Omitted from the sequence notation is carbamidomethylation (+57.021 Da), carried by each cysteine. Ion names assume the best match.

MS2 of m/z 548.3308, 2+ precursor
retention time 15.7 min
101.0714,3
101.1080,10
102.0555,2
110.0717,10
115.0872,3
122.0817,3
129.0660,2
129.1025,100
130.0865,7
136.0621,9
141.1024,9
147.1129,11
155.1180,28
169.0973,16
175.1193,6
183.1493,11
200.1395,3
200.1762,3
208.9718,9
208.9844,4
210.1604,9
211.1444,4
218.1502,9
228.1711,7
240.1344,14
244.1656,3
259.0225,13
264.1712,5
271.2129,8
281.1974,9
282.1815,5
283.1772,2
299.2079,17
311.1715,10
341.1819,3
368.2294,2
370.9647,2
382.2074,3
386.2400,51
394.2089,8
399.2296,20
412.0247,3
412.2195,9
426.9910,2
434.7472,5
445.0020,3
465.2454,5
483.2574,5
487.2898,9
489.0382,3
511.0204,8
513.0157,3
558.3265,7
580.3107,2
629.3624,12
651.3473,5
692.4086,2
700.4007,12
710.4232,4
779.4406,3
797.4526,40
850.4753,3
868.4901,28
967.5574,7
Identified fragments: 147.1129 y1 +K; 218.1502 y2 +A; 386.2400 y4 +PA; 487.2898 y5 +T; 558.3265 y6 +A; 629.3624 y7 +A; 700.4007 y8 +A; 797.4526 y9 +P; 399.2296 y9²⁺; 868.4901 y10 +A; 434.7472 y10²⁺; 967.5574 y11 +V; 228.1711 b2 +KV; 299.2079 b3 +A; 710.4232 b8; 129.1025 y1-H2O; 130.0865 y1-NH3; 200.1395 y2-H2O; 368.2294 y4-H2O; 779.4406 y9-H2O; 850.4753 y10-H2O; 210.1604 b2-H2O; 211.1444 b2-NH3; 281.1974 b3-H2O; 282.1815 b3-NH3; 692.4086 b8-H2O; 101.1080 a1; 200.1762 a2; 271.2129 a3; 141.1024 internal AP-CO; 169.0973 internal AP; 240.1344 internal APA; 311.1715 internal APAA; 341.1819 internal AATP; 412.2195 internal PAAAT
Interpretation: KVAPAAATPAAK - very high, 99%
Mods: none
Elemental formula: C49H86N14O14
Calculated mass: 1094.6448 Da
Error: +2.1 ppm
Share of listed intensity explained: 74%
Backbone bonds with an ion: 10 of 11
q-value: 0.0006
From protein: RRM domain-containing protein (BOX15_Mlig016750g3, A0A267E087)
Species: Macrostomum lignano
Measured neutral mass: 1094.647 Da
Order taken from the database: P9-A10

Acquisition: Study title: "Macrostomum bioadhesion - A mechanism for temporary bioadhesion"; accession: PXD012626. Source organism: Macrostomum lignano. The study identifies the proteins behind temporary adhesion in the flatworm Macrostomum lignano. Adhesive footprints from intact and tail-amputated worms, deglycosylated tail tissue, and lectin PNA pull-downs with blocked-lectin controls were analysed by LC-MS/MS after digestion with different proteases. enzyme=trypsin. Instrument: Q Exactive (fragmentation by HCD).